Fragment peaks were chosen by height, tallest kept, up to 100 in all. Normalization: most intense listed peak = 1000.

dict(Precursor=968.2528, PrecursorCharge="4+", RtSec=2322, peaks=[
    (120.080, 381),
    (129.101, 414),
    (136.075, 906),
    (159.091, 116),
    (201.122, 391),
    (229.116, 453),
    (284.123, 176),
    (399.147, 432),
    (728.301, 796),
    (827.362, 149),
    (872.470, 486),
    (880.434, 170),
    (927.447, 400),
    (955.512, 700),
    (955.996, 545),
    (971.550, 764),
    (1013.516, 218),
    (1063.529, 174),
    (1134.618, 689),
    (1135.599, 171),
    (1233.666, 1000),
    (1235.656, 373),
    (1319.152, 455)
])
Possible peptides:
* KGSITSVQAVYVPADDLTDPSPATTFAHLDATVVLNR (low, 60%)
Fragment assignments: 1233.666 [b12], 136.075 [imm(Y)], 971.550 [b10], 955.512 [y18²⁺], 1134.618 [b11], 872.470 [b9], 1319.152 [y25²⁺], 229.116 [int. DL], 399.147 [int. PADD], 201.122 [int. SI], 120.080 [imm(F)], 284.123 [int. PAD], 1063.529 [y20²⁺]

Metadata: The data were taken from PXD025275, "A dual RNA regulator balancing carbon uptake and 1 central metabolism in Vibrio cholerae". Sample source (organism): Vibrio cholerae O1 biovar El Tor str. N16961. The protein sample was treated with trypsin for digestion. Measured on Q Exactive Plus (HCD).